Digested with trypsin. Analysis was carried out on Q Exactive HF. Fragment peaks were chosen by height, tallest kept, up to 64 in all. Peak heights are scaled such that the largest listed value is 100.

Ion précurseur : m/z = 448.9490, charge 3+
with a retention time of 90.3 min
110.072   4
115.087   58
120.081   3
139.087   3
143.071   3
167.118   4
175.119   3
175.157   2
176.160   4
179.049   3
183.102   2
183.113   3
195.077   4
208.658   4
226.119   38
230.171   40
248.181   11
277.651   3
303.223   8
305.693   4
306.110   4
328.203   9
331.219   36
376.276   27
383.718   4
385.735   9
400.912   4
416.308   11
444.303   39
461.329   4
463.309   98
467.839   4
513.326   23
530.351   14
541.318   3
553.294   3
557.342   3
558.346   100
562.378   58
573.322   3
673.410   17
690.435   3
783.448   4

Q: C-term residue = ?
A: K, that is, lysine.

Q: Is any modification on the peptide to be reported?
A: Yes. Modification(s): a TMT 6/10/11-plex tag on the N-terminus and a TMT 6/10/11-plex tag on K8.

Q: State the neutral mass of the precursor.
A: Multiplying (m/z − 1.00728) by 3 gives a neutral mass of 1343.825 Da.

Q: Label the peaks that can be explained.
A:
y1+ 376.276
y2+ 463.309
y3+ 562.378
y4+ 690.435
b1+ 331.219
b2+ 444.303
b3+ 558.346
y4-NH3+ 673.410
y5-NH3++ 385.735
b3-NH3+ 541.318
a1+ 303.223
a2+ 416.308
a3+ 530.351
int PQ 226.119
cleaved tag 230.171

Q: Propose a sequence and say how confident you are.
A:
- (tmt)-TINPQVSK(tmt) (almost certain, 99%)

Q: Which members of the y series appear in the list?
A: y1, y2, y3 and y4.

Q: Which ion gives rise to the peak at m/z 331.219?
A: The peak at m/z 331.219 is assigned to b1+, which represents the first residue (T), charge 1+.

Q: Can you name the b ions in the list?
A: b1, b2 and b3.

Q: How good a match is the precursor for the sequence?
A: theoretical_mz=448.9466; error=+5.4 ppm.